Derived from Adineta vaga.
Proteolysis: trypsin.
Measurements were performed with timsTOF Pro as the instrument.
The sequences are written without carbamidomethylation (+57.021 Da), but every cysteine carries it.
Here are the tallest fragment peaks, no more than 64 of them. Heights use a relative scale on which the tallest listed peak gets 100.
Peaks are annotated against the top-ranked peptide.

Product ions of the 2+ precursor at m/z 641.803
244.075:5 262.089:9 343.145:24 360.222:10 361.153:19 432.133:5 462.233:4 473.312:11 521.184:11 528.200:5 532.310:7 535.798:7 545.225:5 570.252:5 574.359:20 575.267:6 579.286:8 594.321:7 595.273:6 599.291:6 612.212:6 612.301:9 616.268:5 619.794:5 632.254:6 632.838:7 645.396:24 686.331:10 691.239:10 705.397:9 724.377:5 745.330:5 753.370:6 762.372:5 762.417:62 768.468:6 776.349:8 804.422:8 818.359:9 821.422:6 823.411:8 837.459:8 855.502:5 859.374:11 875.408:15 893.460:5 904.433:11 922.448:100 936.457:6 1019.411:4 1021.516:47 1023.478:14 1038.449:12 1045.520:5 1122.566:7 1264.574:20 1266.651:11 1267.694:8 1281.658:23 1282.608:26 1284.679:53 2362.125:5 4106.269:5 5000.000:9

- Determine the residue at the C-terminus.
  It is lysine (K).

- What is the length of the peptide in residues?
  Peptide length = 11 residues.

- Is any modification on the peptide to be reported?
  Nope.

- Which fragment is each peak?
  b2-H2O at 244.075, b2 at 262.089, b3-H2O at 343.145, y3 at 360.222, b3 at 361.153, y4 at 473.312, b4 at 521.184, y5 at 574.359, b6-H2O at 691.239, y6 at 705.397, y7 at 762.417, y8-H2O at 904.433, y8 at 922.448, b9-H2O at 1019.411, y9 at 1021.516, y10 at 1122.566

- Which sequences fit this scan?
  CTVCGMTLNVK (confident)

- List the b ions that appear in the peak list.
  b2, b3 and b4.

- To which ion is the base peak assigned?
  The m/z 922.448 peak is y8, meaning the last 8 residues (CGMTLNVK), charge 1+.